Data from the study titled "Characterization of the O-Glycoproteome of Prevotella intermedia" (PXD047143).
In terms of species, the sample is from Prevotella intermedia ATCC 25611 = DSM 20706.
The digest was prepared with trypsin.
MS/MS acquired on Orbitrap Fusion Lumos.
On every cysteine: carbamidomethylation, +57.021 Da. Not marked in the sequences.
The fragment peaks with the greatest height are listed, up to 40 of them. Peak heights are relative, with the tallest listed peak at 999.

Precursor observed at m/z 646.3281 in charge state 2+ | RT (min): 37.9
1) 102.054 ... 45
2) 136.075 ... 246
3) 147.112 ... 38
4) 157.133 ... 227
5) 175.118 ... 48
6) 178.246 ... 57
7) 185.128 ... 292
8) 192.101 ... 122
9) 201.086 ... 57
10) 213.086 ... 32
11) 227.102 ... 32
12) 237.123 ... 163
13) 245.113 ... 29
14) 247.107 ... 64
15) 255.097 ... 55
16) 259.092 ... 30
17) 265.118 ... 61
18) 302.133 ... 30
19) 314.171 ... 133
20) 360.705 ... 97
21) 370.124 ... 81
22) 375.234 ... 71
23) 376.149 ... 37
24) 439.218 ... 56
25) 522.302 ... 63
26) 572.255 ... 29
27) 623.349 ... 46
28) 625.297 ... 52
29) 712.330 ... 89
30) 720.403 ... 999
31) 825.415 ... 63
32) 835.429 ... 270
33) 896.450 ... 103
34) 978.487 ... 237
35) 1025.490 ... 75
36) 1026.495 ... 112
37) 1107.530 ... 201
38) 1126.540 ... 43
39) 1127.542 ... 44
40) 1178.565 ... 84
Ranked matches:
1. LAEE[+14.0157]DPTFTVR, 90%
Elemental formula: C57H90N14O20
Monoisotopic mass: 1290.6456 Da
Mass error: -3.0 ppm
Matched intensity: 65%
Bond coverage: 9 of 10
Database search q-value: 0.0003
Protein match: Elongation factor G (fusA, A0A0S3UJJ2)
Protein positions: 433-443
Residues the ladder does not order: T9-V10
Assignments:
720.403 y6
185.128 b2
835.429 y7
978.487 y8
157.133 a2
1107.530 y9
314.171 b3
360.705 y6++
1178.565 y10
375.234 y3
522.302 y4
201.086 AE internal
439.218 b4-H2O
175.118 y1
623.349 y5
102.054 immonium E
213.086 DP internal
259.092 E[+14.0157]D internal
572.255 b5